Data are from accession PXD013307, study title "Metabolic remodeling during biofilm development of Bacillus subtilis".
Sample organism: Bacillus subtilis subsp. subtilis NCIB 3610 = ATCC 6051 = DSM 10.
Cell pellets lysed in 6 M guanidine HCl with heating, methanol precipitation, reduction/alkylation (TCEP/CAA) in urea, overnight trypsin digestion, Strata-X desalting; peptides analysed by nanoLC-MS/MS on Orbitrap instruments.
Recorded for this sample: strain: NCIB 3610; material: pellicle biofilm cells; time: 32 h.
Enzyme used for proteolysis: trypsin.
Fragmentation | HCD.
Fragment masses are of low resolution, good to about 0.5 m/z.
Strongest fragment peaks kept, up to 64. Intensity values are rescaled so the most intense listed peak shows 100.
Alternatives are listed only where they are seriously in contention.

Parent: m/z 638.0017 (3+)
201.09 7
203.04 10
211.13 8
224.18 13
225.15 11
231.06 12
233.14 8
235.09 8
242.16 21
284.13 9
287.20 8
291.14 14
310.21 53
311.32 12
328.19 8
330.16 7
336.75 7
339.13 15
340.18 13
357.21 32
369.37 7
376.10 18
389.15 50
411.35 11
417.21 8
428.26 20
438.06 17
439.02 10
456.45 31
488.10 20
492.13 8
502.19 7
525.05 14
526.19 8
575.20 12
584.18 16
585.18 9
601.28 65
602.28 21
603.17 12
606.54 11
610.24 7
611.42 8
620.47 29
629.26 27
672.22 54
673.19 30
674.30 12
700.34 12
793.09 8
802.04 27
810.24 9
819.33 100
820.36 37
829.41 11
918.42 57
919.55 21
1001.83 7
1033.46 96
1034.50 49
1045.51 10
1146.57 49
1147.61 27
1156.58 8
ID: FAK(+70.04)AIVEATTHFTDYK (confidence 80%)
Measured neutral mass: 1910.983 Da
Peaks accounted for: 310.21 y2 +YK | 810.24 y6 | 456.45 y7++ +T | 606.54 y10++ +EAT | 438.06 y11+++ +V | 417.21 b3 +FAK(+70.04) | 488.10 b4 +A | 601.28 b5 +I | 700.34 b6 +V | 829.41 b7 +E | 620.47 b11++ | 802.04 b14++ +FTD | 201.09 b2-H2O | 584.18 b5-NH3 | 492.13 b9-H2O++ | 611.42 b11-H2O++ | 389.15 a3 | 602.28 b5 M+1